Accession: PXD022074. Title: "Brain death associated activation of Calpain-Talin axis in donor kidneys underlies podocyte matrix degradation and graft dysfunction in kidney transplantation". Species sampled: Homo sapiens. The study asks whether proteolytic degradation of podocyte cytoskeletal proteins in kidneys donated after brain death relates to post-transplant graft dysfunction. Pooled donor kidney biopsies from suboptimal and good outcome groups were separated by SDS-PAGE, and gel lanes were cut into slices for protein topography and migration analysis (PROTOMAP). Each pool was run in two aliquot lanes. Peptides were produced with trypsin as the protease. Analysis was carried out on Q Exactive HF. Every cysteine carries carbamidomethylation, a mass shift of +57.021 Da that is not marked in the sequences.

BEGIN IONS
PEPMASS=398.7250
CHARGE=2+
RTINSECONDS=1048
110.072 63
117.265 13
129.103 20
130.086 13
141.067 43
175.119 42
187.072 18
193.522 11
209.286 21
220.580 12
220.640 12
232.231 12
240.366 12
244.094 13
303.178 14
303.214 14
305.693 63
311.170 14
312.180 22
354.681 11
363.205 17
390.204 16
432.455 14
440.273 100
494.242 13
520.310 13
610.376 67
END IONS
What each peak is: 303.214 y2 +RK, 440.273 y3 +H, 610.376 y5 +GI, 305.693 y5++, 363.205 y6++ +D, 187.072 b2 +AD, 244.094 b3 +G, 494.242 b5 +IH, 129.103 y1-H2O, 130.086 y1-NH3, 390.204 precursor-NH3++, 110.072 imm H
Likeliest peptide: ADGIHRK (0.95)
Chemical formula: C33H57N13O10
Precursor error: +0.4 ppm
Explained intensity: 61%
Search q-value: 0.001
From protein: Intermembrane lipid transfer protein VPS13A (VPS13A, Q96RL7)
Species: Homo sapiens
Precursor neutral mass: 795.435 Da
Order taken from the database: R6-K7